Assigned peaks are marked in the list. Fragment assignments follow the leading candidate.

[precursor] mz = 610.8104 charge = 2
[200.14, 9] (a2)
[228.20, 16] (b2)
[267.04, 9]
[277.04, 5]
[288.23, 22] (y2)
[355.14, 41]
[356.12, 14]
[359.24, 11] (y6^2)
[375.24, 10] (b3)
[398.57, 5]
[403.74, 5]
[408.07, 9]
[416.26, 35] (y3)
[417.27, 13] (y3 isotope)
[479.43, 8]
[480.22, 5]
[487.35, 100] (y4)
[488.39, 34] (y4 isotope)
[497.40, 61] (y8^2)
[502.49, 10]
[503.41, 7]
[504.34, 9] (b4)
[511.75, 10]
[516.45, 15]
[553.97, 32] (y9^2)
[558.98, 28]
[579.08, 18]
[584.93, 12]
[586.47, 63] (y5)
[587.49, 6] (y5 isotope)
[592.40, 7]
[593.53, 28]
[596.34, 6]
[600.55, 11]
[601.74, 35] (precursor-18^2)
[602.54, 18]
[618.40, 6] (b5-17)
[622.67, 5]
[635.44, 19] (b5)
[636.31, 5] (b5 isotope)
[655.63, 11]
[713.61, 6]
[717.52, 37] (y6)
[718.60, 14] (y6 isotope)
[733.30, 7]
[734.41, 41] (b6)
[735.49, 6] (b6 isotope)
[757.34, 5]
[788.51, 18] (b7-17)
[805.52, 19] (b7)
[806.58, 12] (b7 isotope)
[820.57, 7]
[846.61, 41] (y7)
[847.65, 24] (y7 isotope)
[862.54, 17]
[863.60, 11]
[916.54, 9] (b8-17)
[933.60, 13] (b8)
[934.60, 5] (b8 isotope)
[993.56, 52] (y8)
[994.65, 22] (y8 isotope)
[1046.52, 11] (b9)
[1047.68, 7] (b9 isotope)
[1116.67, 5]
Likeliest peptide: NLM(ox)EMVAQLR [0.95] or NLMEM(ox)VAQLR [0.05]
Localization is not certain.
Molecular formula: C50H89N15O16S2
Theoretical neutral mass: 1219.6053 Da
Error: +0.8 ppm
Bond coverage: 9 of 9
Protein match: Chromodomain-helicase-DNA-binding protein 7 (CHD7, Q9P2D1)
Organism: Homo sapiens
Precursor neutral mass: 1219.606 Da
Order not fixed by the main ion series: none

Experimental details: Derived from Homo sapiens. Protease used: trypsin. Acquired on LTQ Orbitrap Velos with CID. Low-resolution MS/MS; allow 0.5 m/z on fragment masses.